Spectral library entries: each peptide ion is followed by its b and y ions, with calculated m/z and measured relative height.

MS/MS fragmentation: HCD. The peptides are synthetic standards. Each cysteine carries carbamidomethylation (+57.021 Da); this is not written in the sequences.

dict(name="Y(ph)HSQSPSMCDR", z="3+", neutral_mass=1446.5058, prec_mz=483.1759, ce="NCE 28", mzs=np.array([175.119, 290.146, 381.096, 383.155, 450.177, 581.217, 596.186, 668.249, 683.219, 765.302, 867.303]), intensities=np.array([350, 60, 340, 730, 680, 590, 440, 1000, 640, 560, 70]), ann=["y_1", "y_2", "b_2", "y_6^2", "y_3", "y_4", "b_4", "y_5", "b_5", "y_6", "b_7"])

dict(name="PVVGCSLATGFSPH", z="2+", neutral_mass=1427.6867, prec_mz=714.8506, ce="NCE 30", mzs=np.array([156.077, 197.128, 253.130, 296.197, 340.162, 353.218, 487.230, 513.249, 538.745, 544.251, 567.256, 600.281, 616.790, 645.299, 666.324, 713.365, 716.336, 784.402, 829.420, 885.450, 916.452, 942.471, 1076.483, 1089.540, 1133.504, 1176.572, 1232.573, 1331.641]), intensities=np.array([200, 1000, 620, 310, 210, 90, 60, 70, 20, 230, 10, 60, 80, 290, 20, 70, 320, 90, 130, 60, 240, 40, 150, 40, 620, 60, 600, 60]), ann=["y_1", "b_2", "y_2", "b_3", "y_3", "b_4", "y_4", "b_5", "y_10^2", "y_5", "y_11^2", "b_6", "y_12^2", "y_6", "y_13^2", "b_7", "y_7", "b_8", "y_8", "b_9", "y_9", "b_10", "y_10", "b_11", "y_11", "b_12", "y_12", "y_13"])

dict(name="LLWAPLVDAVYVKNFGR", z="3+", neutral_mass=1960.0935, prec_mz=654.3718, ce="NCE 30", mzs=np.array([175.119, 227.175, 232.140, 360.711, 379.209, 413.255, 442.243, 484.292, 621.347, 634.343, 720.415, 739.412, 774.930, 867.970, 883.478, 908.524, 982.547, 1053.584, 1168.611, 1267.679, 1380.763, 1477.816]), intensities=np.array([40, 320, 60, 40, 180, 130, 110, 140, 240, 40, 320, 1000, 260, 90, 560, 50, 190, 130, 330, 160, 30, 50]), ann=["y_1", "b_2", "y_2", "y_6^2", "y_3", "b_3", "y_7^2", "b_4", "y_5", "y_11^2", "y_6", "y_13^2", "y_14^2", "y_15^2", "y_7", "b_8", "y_8", "y_9", "y_10", "y_11", "y_12", "y_13"])

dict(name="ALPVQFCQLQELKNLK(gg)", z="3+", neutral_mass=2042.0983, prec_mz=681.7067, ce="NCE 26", mzs=np.array([185.128, 261.156, 282.181, 374.240, 488.283, 493.785, 550.327, 616.378, 694.372, 729.462, 767.906, 831.935, 858.504, 881.469, 929.996, 986.563, 1099.647, 1227.706, 1387.736, 1534.805]), intensities=np.array([207, 241, 34, 46, 46, 23, 23, 115, 34, 103, 69, 161, 149, 80, 1000, 103, 34, 11, 11, 11]), ann=["b_2", "y_1", "b_3", "y_2", "y_3", "y_7^2", "y_8^2", "y_4", "y_10^2", "y_5", "y_11^2", "y_12^2", "y_6", "y_13^2", "y_14^2", "y_7", "y_8", "y_9", "y_10", "y_11"])

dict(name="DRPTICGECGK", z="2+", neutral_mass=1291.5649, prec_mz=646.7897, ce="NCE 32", mzs=np.array([147.113, 204.134, 272.135, 364.165, 511.226, 550.229, 583.320, 589.276, 710.260, 743.350, 800.372, 929.415, 1021.444, 1089.445, 1146.467]), intensities=np.array([440, 420, 350, 670, 160, 170, 260, 1000, 240, 190, 200, 600, 470, 130, 190]), ann=["y_1", "y_2", "b_2", "y_3", "y_9^2", "y_5", "b_5", "y_10^2", "y_6", "b_6", "b_7", "b_8", "y_9", "b_9", "b_10"])

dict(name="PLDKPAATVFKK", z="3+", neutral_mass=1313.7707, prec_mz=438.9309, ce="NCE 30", mzs=np.array([147.113, 211.144, 275.208, 311.682, 326.171, 347.200, 397.724, 422.276, 431.263, 447.258, 454.266, 495.311, 521.345, 552.824, 609.366, 622.392, 693.429, 764.466, 794.441, 861.519, 893.509, 1040.578]), intensities=np.array([1000, 260, 230, 60, 220, 50, 60, 440, 300, 50, 250, 260, 260, 290, 520, 370, 410, 260, 150, 930, 110, 50]), ann=["y_1", "b_2", "y_2", "b_6^2", "b_3", "b_7^2", "b_8^2", "y_3", "y_8^2", "b_9^2", "b_4", "y_9^2", "y_4", "y_10^2", "y_11^2", "y_5", "y_6", "y_7", "b_8", "y_8", "b_9", "b_10"])

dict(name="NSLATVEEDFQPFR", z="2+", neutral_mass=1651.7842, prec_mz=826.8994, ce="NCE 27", mzs=np.array([175.119, 202.082, 315.166, 386.203, 419.240, 487.251, 547.299, 583.777, 586.320, 694.367, 715.362, 726.362, 809.394, 938.437, 959.432, 1067.479, 1106.500, 1166.548, 1234.559, 1267.595, 1338.632]), intensities=np.array([60, 230, 550, 200, 520, 80, 110, 20, 50, 170, 40, 30, 210, 300, 20, 1000, 20, 530, 20, 870, 720]), ann=["y_1", "b_2", "b_3", "b_4", "y_3", "b_5", "y_4", "y_9^2", "b_6", "y_5", "b_7", "y_12^2", "y_6", "y_7", "b_9", "y_8", "b_10", "y_9", "b_11", "y_10", "y_11"])

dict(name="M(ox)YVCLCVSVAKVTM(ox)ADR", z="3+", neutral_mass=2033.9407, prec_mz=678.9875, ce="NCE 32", mzs=np.array([175.119, 181.095, 311.106, 361.183, 410.174, 418.718, 454.237, 503.771, 508.218, 547.287, 570.205, 596.821, 609.266, 676.837, 683.289, 708.334, 733.379, 813.394, 836.429, 862.928, 907.467, 944.460, 1006.535, 1093.567, 1192.635, 1352.666]), intensities=np.array([882, 65, 720, 65, 914, 97, 161, 75, 75, 290, 54, 215, 495, 462, 54, 538, 505, 1000, 441, 570, 548, 108, 172, 398, 118, 161]), ann=["y_1", "y_3^2", "b_2", "y_3", "b_3", "y_7^2", "y_8^2", "y_9^2", "y_4", "y_10^2", "b_4", "y_11^2", "y_5", "y_12^2", "b_5", "y_6", "y_13^2", "y_14^2", "y_7", "y_15^2", "y_8", "y_16^2", "y_9", "y_10", "y_11", "y_12"])

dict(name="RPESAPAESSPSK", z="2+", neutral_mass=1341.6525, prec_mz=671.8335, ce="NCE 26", mzs=np.array([147.113, 234.145, 254.161, 331.198, 383.204, 418.230, 419.706, 505.262, 541.273, 709.363, 802.394, 838.405, 925.437, 960.463, 1012.469, 1089.506, 1186.559, 1196.554]), intensities=np.array([110, 20, 150, 850, 110, 160, 40, 400, 110, 40, 90, 470, 170, 100, 1000, 150, 180, 140]), ann=["y_1", "y_2", "b_2", "y_3", "b_3", "y_4", "b_8^2", "y_5", "b_5", "b_7", "y_8", "b_8", "b_9", "y_10", "b_10", "y_11", "y_12", "b_12"])

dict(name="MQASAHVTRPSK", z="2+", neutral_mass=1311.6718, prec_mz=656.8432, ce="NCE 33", mzs=np.array([147.113, 234.145, 260.106, 331.143, 331.198, 412.741, 418.175, 448.259, 487.299, 489.213, 491.775, 527.294, 588.346, 591.323, 626.271, 687.415, 725.340, 824.474, 895.511, 982.543, 1053.580]), intensities=np.array([40, 40, 860, 330, 300, 240, 120, 80, 110, 50, 260, 680, 590, 220, 300, 470, 260, 810, 400, 610, 1000]), ann=["y_1", "y_2", "b_2", "b_3", "y_3", "y_7^2", "b_4", "y_8^2", "y_4", "b_5", "y_9^2", "y_10^2", "y_5", "y_11^2", "b_6", "y_6", "b_7", "y_7", "y_8", "y_9", "y_10"])

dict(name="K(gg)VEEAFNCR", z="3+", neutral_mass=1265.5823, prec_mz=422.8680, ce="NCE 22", mzs=np.array([175.119, 225.100, 236.132, 298.634, 300.653, 334.153, 335.150, 336.172, 342.214, 449.193, 463.195, 471.256, 596.261, 600.299, 667.298, 671.336, 796.341, 818.404, 925.383]), intensities=np.array([30, 40, 10, 250, 40, 60, 170, 20, 110, 1000, 10, 140, 630, 390, 190, 660, 120, 60, 20]), ann=["y_1", "y_3^2", "b_3^2", "y_4^2", "b_4^2", "y_5^2", "y_2", "b_5^2", "b_2", "y_3", "y_7^2", "b_3", "y_4", "b_4", "y_5", "b_5", "y_6", "b_6", "y_7"])

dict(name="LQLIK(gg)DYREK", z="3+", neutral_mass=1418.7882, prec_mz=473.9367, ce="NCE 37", mzs=np.array([147.113, 242.150, 276.155, 298.164, 355.234, 432.257, 476.746, 533.288, 589.830, 595.320, 710.347, 952.485, 1065.569]), intensities=np.array([180, 410, 30, 140, 60, 150, 230, 210, 70, 1000, 730, 690, 170]), ann=["y_1", "b_2", "y_2", "y_4^2", "b_3", "y_3", "y_6^2", "y_7^2", "y_8^2", "y_4", "y_5", "y_6", "y_7"])

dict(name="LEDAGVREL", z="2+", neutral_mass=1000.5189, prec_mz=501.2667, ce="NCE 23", mzs=np.array([132.102, 243.134, 261.145, 358.161, 417.246, 429.198, 435.719, 444.725, 486.219, 516.314, 573.336, 585.288, 644.373, 741.389, 759.400, 870.432, 888.442]), intensities=np.array([20, 490, 10, 150, 90, 70, 30, 20, 10, 40, 280, 20, 180, 30, 1000, 50, 190]), ann=["y_1", "b_2", "y_2", "b_3", "y_3", "b_4", "b_8^2", "y_8^2", "b_5", "y_4", "y_5", "b_6", "y_6", "b_7", "y_7", "b_8", "y_8"])

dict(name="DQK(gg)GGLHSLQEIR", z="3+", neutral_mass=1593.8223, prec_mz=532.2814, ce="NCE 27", mzs=np.array([175.119, 244.093, 288.203, 417.246, 425.712, 441.743, 486.231, 526.796, 545.304, 555.307, 654.321, 658.388, 676.376, 745.420, 882.479]), intensities=np.array([60, 200, 170, 40, 50, 150, 180, 80, 150, 950, 40, 130, 1000, 350, 70]), ann=["y_1", "b_2", "y_2", "y_3", "b_7^2", "y_7^2", "b_3", "y_9^2", "y_4", "y_10^2", "b_11^2", "y_5", "y_11^2", "y_6", "y_7"])